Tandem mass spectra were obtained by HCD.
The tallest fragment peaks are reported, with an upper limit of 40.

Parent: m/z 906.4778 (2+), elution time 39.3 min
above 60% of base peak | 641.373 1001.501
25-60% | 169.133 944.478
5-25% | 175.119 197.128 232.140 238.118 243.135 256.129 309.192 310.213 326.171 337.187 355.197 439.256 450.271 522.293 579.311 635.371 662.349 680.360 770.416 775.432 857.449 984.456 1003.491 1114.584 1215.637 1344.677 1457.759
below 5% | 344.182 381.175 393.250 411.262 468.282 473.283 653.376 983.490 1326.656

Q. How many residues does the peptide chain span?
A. 19 residues long.

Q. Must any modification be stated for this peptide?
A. No modification to report.

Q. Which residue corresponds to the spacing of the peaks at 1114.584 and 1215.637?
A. A gap of 101.053 fits threonine (T), residue mass 101.048.

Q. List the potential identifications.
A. SAPVLETLGSSEPAGGALR - 99%

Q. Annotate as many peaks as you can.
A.
y11 1001.501
y7 641.373
y10 944.478
internal PV-CO 169.133
y9 857.449
internal PV 197.128
b4-H2O 337.187
y13 1215.637
y12 1114.584
internal PVLE 439.256
b5-H2O 450.271
internal PVL 310.213
y8 770.416
y14 1344.677
b6-H2O 579.311
internal LE 243.135
y1 175.119
b3 256.129
b4 355.197
b3-H2O 238.118
internal LET-H2O 326.171
b7-H2O 680.360
y15 1457.759
y11-H2O 983.490
y5 473.283
b5 468.282
y14-H2O 1326.656
internal LET 344.182

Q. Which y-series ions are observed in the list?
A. y1, y5, y7, y8, y9, y10, y11, y12, y13, y14 and y15.

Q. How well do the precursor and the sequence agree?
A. Calculated m/z 906.4785 implies an error of -0.8 ppm.

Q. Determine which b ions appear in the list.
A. b3, b4 and b5.

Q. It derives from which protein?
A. Seipin (BSCL2, Q96G97), residues 372 to 390.